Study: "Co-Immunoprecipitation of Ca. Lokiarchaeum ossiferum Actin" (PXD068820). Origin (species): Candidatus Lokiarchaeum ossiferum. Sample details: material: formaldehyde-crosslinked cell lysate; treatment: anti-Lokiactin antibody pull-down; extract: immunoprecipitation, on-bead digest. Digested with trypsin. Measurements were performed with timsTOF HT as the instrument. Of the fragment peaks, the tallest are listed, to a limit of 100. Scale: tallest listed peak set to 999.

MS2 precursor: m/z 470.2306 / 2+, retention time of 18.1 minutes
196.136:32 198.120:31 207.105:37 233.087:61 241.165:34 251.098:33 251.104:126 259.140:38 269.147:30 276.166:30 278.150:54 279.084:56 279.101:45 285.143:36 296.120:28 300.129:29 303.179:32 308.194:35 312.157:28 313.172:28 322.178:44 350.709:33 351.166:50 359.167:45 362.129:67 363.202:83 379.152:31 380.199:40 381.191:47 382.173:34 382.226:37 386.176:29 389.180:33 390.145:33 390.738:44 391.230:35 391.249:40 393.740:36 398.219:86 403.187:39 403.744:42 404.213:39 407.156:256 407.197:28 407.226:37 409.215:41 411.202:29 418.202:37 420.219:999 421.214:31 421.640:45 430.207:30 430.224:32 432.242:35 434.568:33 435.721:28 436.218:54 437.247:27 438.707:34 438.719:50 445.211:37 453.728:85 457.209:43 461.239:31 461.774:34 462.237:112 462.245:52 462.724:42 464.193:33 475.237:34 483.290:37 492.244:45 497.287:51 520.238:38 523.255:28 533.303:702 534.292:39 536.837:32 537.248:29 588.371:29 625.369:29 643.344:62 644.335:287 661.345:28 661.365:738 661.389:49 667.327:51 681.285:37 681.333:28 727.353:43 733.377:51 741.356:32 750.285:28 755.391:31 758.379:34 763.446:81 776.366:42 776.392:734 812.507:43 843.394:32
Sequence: YDQIGSTR [99%]
Mods: none
Matched intensity: 57%
From protein: MalT-like TPR region domain-containing protein (NEF87_001244, A0ABY6HQV6)
Residues the ladder does not order: T7-R8
Annotation: 251.104 (a2); 259.140 (y2-NH3); 276.166 (y2); 279.101 (b2); 322.178 (y6-H2O^2+); 363.202 (y3); 403.187 (y4-NH3); 407.156 (b3); 420.219 (y4); 492.244 (a4); 520.238 (b4); 533.303 (y5); 643.344 (y6-H2O); 644.335 (y6-NH3); 661.365 (y6); 758.379 (y7-H2O); 776.392 (y7)